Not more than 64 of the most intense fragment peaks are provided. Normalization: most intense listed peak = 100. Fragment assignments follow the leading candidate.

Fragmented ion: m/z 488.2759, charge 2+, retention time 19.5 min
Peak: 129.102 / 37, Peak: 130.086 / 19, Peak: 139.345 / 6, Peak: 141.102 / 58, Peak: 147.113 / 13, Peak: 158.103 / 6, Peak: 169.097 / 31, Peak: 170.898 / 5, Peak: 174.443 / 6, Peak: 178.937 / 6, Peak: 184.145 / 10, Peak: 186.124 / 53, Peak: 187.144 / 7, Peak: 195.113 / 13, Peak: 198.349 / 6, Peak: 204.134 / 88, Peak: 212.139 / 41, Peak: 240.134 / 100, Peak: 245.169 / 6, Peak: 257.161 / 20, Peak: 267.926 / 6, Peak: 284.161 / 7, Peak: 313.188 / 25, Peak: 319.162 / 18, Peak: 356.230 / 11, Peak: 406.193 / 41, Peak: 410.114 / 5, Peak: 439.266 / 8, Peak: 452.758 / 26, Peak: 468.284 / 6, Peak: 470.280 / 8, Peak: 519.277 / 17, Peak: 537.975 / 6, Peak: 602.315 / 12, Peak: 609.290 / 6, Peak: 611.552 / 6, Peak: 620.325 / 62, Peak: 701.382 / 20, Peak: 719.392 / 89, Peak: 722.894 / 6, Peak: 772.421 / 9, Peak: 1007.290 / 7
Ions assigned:
- 147.113: y1
- 204.134: y2
- 319.162: y3
- 406.193: y4
- 519.277: y5
- 620.325: y6
- 719.392: y7
- 257.161: b2
- 356.230: b3
- 772.421: b7
- 129.102: y1-H2O
- 130.086: y1-NH3
- 186.124: y2-H2O
- 602.315: y6-H2O
- 701.382: y7-H2O
- 240.134: b2-NH3
- 439.266: b4-H2O
Best hit: (cam)-AKVTISDGK
Confidence in the match: 50%
Also possible: AK(cam)VTISDGK 25%
The site of the modification is ambiguous.

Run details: Enzyme used for proteolysis: trypsin. Spectra from Orbitrap Exploris 480, fragmentation method HCD.